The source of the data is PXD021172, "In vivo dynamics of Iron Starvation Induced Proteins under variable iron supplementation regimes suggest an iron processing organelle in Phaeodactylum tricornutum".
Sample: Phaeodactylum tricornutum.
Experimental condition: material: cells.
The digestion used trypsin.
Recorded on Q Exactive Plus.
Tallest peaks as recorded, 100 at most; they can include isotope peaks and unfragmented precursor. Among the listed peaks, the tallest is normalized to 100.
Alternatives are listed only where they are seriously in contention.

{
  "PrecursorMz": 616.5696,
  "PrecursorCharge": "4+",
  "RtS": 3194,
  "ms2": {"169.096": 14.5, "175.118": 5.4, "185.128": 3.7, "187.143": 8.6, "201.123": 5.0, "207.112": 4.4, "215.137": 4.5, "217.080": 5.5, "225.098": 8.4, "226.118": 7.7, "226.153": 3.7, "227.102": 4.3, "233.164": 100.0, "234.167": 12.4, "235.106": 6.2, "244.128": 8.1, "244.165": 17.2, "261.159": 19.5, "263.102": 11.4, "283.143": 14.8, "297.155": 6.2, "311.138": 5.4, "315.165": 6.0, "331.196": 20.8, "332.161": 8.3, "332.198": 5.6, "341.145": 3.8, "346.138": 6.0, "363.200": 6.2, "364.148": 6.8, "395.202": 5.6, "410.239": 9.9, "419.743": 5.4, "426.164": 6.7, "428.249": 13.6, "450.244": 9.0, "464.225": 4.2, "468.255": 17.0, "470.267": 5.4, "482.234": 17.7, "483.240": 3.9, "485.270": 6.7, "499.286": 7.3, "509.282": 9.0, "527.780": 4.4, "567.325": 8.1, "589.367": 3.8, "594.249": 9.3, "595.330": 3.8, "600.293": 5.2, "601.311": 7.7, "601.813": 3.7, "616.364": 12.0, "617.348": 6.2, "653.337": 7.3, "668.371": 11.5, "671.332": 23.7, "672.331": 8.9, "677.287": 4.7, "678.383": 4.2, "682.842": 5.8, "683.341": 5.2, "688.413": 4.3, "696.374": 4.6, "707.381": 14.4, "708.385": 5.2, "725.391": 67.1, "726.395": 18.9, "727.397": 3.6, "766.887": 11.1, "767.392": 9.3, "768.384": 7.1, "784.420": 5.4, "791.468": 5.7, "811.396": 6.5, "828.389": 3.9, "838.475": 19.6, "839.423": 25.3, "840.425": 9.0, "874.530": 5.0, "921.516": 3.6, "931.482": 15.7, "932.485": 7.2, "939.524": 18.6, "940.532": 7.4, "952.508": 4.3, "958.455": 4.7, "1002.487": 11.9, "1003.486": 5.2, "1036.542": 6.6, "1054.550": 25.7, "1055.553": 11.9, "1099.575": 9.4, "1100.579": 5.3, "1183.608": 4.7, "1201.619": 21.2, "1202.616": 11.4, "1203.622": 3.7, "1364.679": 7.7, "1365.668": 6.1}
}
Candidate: FIADKLAGDPAYFDTLGTVHSPK, 0.99
Molecular formula: C114H171N27O34
Precursor error: +0.5 ppm
Cleavages seen: 13 of 22
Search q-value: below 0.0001
Observed mass: 2462.249 Da
Order taken from the database: F1-I2, A3-D9, P10-A11, P22-K23
Annotated peaks: 169.096: internal-PA | 185.128: internal-IA | 187.143: internal-TL-CO | 201.123: internal-TV | 207.112: internal-AY-CO | 215.137: internal-TL | 217.080: internal-DT | 225.098: internal-HS | 226.118: y4-NH3 2+ | 226.153: y2-H2O | 233.164: a2 | 234.167: a2 M+1 | 235.106: internal-AY | 244.128: internal-DK | 244.165: y2 | 261.159: b2 | 263.102: internal-FD | 283.143: internal-YF-CO | 311.138: internal-YF | 315.165: internal-ADK | 331.196: y3 | 332.161: internal-PAY | 332.198: y3 M+1 | 341.145: internal-AGDP | 346.138: internal-FDT-H2O | 363.200: y7 2+ | 364.148: internal-FDT | 395.202: internal-GTVH | 419.743: y8 2+ | 426.164: internal-YFD | 428.249: internal-IADK | 450.244: y4-H2O | 468.255: y4 | 470.267: y9 2+ | 527.780: y10 2+ | 567.325: y5 | 601.311: y11 2+ | 601.813: y11 2+ M+1 | 668.371: y6 | 682.842: y12 2+ | 683.341: y12 2+ M+1 | 707.381: y7-H2O | 708.385: y7-H2O M+1 | 725.391: y7 | 726.395: y7 M+1 | 727.397: y7 M+2 | 766.887: y14 2+ | 767.392: y14 2+ M+1 | 838.475: y8 | 921.516: y9-H2O | 931.482: b9 | 932.485: b9 M+1 | 939.524: y9 | 940.532: y9 M+1 | 1036.542: y10-H2O | 1054.550: y10 | 1055.553: y10 M+1 | 1099.575: b11 | 1100.579: b11 M+1 | 1183.608: y11-H2O | 1201.619: y11 | 1202.616: y11 M+1 | 1203.622: y11 M+2 | 1364.679: y12